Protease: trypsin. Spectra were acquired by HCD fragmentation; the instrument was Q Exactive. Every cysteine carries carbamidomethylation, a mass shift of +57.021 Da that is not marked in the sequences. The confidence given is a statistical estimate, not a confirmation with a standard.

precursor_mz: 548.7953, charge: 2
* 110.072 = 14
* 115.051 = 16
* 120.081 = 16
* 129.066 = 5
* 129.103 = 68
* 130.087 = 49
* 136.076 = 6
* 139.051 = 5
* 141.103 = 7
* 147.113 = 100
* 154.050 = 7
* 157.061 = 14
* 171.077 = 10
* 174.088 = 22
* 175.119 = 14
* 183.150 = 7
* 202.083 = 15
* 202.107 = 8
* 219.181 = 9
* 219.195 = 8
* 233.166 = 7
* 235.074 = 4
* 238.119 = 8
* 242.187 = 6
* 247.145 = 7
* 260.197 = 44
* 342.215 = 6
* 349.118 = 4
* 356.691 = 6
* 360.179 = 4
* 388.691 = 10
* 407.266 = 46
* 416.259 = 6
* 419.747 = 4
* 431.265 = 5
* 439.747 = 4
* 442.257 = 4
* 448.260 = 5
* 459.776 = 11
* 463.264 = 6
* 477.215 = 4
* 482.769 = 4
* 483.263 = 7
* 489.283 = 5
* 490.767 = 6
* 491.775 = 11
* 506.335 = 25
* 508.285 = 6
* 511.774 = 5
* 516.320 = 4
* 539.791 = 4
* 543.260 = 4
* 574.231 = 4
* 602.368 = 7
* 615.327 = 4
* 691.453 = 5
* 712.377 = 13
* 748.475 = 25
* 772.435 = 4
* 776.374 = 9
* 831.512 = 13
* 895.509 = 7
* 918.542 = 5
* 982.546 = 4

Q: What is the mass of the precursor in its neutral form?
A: Result 1095.576 Da; calc: (m/z − 1.00728) × 2.

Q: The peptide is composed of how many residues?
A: The peptide has 8 residues.

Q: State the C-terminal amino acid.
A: Lysine, written K.

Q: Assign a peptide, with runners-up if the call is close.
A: NSM(+15.99)K(+114.04)VFLK
Posterior probability: 0.99

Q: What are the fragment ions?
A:
ion	m/z
y1	147.113
y2	260.197
y3	407.266
y4	506.335
y5	748.475
y6	895.509
y6++	448.260
y7	982.546
y7++	491.775
b2	202.083
b3	349.118
y1-H2O	129.103
y1-NH3	130.087
y2-H2O	242.187
y6-CH4SO	831.512
y6-CH4SO++	416.259
y6-NH3++	439.747
y7-CH4SO	918.542
y7-CH4SO++	459.776
y7-H2O++	482.769
y7-NH3++	483.263
b4-NH3	574.231
a2	174.088
precursor-H2O++	539.791
int. SM(+15.99)	235.074
int. VF	247.145
int. K(+114.04)V	342.215
int. SM(+15.99)K(+114.04)	477.215
int. K(+114.04)VF	489.283
int. K(+114.04)VFL	602.368
imm F	120.081

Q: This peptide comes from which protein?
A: Semaphorin-4B (SEMA4B, Q9NPR2), residues 742 to 749.

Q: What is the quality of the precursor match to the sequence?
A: theoretical_mz=548.7946; error=+1.3 ppm.

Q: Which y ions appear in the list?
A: y1, y2, y3, y4, y5, y6 and y7.

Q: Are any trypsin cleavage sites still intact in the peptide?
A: There are none.